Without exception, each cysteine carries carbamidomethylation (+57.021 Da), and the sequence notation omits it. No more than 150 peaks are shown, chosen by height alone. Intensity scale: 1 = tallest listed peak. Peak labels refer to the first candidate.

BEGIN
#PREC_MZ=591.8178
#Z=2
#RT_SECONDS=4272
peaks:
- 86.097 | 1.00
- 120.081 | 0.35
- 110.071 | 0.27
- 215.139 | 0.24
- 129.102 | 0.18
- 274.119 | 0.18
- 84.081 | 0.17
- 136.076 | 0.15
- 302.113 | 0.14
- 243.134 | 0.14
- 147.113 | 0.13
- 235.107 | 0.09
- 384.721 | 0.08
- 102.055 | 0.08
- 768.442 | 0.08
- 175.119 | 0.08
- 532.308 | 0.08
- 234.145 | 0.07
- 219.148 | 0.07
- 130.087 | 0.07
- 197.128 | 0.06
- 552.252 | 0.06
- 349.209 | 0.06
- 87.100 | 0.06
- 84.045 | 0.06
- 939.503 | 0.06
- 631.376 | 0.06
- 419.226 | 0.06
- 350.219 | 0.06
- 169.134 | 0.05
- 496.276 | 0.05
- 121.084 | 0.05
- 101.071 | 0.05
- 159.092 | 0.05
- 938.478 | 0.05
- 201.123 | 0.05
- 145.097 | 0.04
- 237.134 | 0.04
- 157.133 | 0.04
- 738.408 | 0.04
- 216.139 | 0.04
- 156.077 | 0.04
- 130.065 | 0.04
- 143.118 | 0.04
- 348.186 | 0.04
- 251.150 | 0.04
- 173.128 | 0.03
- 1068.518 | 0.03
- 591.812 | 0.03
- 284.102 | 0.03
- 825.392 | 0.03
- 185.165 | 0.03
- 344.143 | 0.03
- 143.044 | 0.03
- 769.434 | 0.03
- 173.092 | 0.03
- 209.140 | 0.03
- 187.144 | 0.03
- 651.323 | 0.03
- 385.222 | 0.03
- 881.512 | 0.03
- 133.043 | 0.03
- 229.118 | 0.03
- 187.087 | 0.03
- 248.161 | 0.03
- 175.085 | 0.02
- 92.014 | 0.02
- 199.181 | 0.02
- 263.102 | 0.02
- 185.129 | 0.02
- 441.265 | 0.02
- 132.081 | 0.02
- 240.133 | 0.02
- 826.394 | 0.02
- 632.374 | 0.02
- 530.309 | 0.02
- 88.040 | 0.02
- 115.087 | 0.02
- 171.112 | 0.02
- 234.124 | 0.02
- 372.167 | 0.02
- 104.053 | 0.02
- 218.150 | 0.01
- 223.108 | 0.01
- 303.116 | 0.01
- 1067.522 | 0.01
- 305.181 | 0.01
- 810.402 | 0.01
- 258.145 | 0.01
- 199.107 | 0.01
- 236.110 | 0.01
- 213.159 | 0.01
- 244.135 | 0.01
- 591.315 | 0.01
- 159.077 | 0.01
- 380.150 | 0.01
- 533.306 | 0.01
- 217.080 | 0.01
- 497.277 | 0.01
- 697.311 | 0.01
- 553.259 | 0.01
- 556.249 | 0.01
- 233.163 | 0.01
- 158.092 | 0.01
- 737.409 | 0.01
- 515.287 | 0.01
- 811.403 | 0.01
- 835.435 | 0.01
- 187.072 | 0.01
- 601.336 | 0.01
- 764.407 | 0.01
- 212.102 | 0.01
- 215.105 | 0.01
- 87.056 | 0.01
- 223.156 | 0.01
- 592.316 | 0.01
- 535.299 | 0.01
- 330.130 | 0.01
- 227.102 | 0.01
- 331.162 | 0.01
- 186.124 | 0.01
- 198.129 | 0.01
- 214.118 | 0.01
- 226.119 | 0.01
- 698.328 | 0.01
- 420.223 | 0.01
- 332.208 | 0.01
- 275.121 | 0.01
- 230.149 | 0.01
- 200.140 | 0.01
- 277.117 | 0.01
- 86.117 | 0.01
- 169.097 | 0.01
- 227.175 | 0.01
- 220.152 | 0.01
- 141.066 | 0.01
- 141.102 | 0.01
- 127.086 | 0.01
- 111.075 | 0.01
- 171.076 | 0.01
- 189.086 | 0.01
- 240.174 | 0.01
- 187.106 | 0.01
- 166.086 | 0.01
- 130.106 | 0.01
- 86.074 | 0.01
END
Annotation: 147.113: y1, 234.145: y2, 348.186: y3, 419.226: y4, 532.308: y5, 631.376: y6, 768.442: y7, 384.721: y7^2+, 881.512: y8, 441.265: y8^2+, 302.113: b2, 552.252: b4, 651.323: b5, 764.407: b6, 835.435: b7, 129.102: y1-H2O, 130.087: y1-NH3, 331.162: y3-NH3, 515.287: y5-NH3, 258.145: y5-NH3^2+, 284.102: b2-H2O, 88.040: a1, 274.119: a2, 591.812: precursor^2+, 157.133: int IA-CO, 185.129: int IA, 185.165: int VI-CO, 209.140: int HV-CO, 213.159: int VI, 223.156: int LH-CO, 237.134: int HV, 251.150: int LH, 350.219: int LHV, 84.081: immonium K-NH3, 86.097: immonium L/I, 87.056: immonium N, 110.071: immonium H, 159.092: immonium W, 87.100: immonium L/I isotope, 111.075: immonium H isotope, 130.106: y1-H2O isotope, 275.121: a2 isotope, 303.116: b2 isotope, 385.222: y7^2+ isotope, 553.259: b4 isotope, 592.316: precursor^2+ isotope, 632.374: y6 isotope
Top hit: DWLHVIANSK - 99%
Mods: none
Mass error: +1.5 ppm
Matched intensity: 52%
Bond coverage: 8 of 9
Protein match: Large ribosomal subunit protein eL22 (PANT1444_LOCUS1430, A0A7S0E0Z6)
Residues: 94-103

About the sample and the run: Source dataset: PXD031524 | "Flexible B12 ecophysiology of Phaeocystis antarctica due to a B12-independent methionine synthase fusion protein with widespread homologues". The material is from Phaeocystis antarctica. Digestion: trypsin. These spectra were measured on Q Exactive.